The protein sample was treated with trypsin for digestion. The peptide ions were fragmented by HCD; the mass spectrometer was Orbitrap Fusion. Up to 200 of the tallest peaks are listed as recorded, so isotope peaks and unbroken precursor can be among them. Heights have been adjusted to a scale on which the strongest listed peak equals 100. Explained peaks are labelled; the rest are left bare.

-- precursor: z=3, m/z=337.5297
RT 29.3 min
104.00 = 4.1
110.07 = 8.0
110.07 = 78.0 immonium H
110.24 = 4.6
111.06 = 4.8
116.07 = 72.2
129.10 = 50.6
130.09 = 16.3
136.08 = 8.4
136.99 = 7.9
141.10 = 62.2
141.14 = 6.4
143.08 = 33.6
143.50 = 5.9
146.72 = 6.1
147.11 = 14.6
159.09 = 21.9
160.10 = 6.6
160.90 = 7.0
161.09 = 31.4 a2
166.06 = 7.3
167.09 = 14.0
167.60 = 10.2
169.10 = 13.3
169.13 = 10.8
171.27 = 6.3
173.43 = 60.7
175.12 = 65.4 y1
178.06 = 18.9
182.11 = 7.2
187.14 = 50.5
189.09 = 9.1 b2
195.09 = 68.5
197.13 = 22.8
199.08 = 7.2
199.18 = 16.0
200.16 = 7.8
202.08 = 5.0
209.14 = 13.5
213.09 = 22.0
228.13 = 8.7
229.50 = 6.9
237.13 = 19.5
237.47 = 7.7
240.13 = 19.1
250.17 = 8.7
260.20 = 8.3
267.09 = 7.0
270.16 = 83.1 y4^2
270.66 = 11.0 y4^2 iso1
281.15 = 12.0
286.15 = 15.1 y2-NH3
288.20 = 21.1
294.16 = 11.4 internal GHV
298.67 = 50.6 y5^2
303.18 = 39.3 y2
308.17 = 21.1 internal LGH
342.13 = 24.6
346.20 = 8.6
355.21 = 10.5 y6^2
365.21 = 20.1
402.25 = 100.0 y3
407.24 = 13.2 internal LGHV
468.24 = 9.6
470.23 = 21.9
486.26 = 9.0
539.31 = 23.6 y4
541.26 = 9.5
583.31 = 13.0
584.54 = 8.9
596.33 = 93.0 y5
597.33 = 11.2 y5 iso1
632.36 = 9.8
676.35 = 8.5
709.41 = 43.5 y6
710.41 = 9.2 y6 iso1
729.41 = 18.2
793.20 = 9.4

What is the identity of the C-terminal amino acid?
R, that is, arginine.

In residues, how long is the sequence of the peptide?
Number of residues: 9.

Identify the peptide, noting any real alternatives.
STILGHVQR
Posterior probability: 95%
Other candidates: TTVLGHVQR - 5%

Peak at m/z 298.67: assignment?
The m/z 298.67 peak is y5^2, meaning the last 5 residues (GHVQR), charge 2+.

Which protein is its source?
ATP-dependent 6-phosphofructokinase (LOC106583067, A0A1S3P3Z9, Salmo salar), residues 295 to 303 (other genes whose proteins hold it: 1).